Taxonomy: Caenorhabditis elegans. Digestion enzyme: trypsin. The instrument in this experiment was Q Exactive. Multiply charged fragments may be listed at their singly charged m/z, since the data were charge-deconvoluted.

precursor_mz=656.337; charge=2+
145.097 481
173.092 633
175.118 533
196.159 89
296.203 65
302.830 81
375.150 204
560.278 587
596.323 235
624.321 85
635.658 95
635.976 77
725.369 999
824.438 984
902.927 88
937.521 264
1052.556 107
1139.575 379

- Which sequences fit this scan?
    TASDLVEQGHVR (confident, 99%)

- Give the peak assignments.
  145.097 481 a2
173.092 633 b2
175.118 533 y1
196.159 89 none
296.203 65 none
302.830 81 none
375.150 204 b4
560.278 587 b11-18(2+)
596.323 235 y5
624.321 85 none
635.658 95 none
635.976 77 none
725.369 999 y6
824.438 984 y7
902.927 88 none
937.521 264 y8
1052.556 107 y9
1139.575 379 y10